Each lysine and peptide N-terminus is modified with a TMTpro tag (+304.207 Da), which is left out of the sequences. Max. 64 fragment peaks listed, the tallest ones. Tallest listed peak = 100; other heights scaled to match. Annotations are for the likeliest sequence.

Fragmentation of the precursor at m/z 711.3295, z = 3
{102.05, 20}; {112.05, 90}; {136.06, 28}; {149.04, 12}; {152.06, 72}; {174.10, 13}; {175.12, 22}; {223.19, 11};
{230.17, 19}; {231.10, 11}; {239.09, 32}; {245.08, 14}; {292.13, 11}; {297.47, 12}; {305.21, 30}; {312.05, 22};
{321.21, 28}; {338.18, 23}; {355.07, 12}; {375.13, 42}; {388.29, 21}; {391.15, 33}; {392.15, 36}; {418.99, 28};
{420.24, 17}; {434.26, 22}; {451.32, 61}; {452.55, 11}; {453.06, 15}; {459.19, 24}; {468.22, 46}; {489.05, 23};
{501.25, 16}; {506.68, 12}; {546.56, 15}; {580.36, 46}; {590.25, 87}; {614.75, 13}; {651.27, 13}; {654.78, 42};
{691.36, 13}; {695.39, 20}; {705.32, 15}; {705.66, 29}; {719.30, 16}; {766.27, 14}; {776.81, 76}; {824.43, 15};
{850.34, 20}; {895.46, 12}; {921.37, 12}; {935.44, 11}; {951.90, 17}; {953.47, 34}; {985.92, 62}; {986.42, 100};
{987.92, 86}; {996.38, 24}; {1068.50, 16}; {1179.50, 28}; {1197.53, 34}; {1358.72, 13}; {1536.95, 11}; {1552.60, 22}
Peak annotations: {"imm E": 102.05, "whole tag": 305.21, "b1": 420.24, "y1": 451.32, "b5++": 468.22, "y2": 580.36, "b7++": 590.25, "b8++": 654.78, "b3": 691.36, "y3": 695.39, "p-H2O+++": 705.32, "p-NH3+++": 705.66, "b9++": 719.30, "b10++": 776.81, "y4": 824.43, "b5": 935.44, "y5": 953.47, "y6": 1068.50, "b7": 1179.50, "y7": 1197.53, "b10": 1552.60}
Peptide matches:
#1 DRDEDEDEEDEK - very strong, 99%
PTMs: only the fixed ones
Theoretical neutral mass: 2130.9686 Da
Mass error: -0.9 ppm
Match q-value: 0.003
Measured neutral mass: 2130.967 Da
Specificity: one end was not made by the enzyme
Order not shown by the fragments: R2-D3, E4-D5

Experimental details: enzyme=trypsin. Fragmentation method: HCD.